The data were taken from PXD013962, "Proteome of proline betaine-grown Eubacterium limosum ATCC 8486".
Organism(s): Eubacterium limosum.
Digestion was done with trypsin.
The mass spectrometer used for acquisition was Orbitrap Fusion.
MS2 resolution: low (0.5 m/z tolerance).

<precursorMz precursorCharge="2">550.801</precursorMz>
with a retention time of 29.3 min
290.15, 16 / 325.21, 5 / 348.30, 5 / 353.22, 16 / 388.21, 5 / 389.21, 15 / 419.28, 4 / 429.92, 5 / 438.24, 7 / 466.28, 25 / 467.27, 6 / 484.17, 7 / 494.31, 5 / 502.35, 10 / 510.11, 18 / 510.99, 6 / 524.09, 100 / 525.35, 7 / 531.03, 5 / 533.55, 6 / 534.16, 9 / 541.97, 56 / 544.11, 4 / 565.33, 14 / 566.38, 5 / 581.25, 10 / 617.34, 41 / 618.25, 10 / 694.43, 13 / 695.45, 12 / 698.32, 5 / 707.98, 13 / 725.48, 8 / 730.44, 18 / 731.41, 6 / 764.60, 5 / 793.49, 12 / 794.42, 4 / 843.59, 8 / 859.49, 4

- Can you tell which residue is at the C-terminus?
  Arginine, R.

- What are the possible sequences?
  #1 EQIIDLVDR (99%)

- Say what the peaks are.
  290.15 [y2], 353.22 [b3-H2O], 389.21 [y3], 466.28 [b4-H2O], 502.35 [y4], 541.97 [precursor-H2O^2], 581.25 [b5-H2O], 617.34 [y5], 618.25 [y5 isotope], 694.43 [b6-H2O], 730.44 [y6], 731.41 [y6 isotope], 793.49 [b7-H2O], 843.59 [y7]

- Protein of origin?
  tRNA-2-methylthio-N(6)-dimethylallyladenosine synthase (miaB, A0AAC9QXN3), residues 283 to 291.

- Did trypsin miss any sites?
  No, none.

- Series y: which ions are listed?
  y2, y3, y4, y5, y6 and y7.

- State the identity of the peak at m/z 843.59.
  Ion y7 is the peak at m/z 843.59: the last 7 residues (IIDLVDR), charge 1+.